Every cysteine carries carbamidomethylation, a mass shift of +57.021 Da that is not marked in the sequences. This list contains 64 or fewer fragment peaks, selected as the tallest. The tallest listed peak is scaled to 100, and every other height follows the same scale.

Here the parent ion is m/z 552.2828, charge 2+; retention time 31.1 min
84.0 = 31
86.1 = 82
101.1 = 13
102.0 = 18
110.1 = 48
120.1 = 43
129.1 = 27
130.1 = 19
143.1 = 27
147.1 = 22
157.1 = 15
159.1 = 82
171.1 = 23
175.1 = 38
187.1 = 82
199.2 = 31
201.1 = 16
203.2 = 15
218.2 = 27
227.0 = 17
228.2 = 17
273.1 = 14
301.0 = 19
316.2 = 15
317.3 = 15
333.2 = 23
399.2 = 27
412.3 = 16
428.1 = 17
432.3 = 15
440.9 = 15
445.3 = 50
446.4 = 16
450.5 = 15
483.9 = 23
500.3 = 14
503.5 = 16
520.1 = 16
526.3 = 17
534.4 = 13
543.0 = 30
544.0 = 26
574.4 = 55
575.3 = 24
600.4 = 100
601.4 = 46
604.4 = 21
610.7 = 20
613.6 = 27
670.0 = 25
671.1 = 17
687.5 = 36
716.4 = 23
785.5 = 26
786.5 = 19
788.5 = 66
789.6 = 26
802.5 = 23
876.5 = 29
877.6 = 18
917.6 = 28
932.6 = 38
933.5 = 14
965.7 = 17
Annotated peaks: 147.1 [y1 +K]; 218.2 [y2 +A]; 445.3 [y5 +GAV]; 574.4 [y6 +E]; 687.5 [y7 +I]; 788.5 [y8 +T]; 917.6 [y9 +E]; 187.1 [b2 +DA]; 316.2 [b3 +E]; 716.4 [b7]; 129.1 [y1-H2O]; 201.1 [y2-NH3]; 399.2 [b4-H2O]; 159.1 [a2]; 86.1 [Imm-L/I]; 446.4 [y5 iso1]; 575.3 [y6 iso1]; 789.6 [y8 iso1]
Best hit: DAETIEGAVAK [0.99]
Mods: none
Chemical formula: C46H78N12O19
Error: +0.4 ppm
Cleavages seen: 8 of 10
Measured neutral mass: 1102.551 Da
Residues the ladder does not order: D1-A2, A8-V9

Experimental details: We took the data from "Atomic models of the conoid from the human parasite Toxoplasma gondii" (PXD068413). Sample: Toxoplasma gondii. The sample was digested using trypsin. The experiment used Orbitrap Eclipse as its mass spectrometer. Fragment m/z values are accurate only to about 0.5.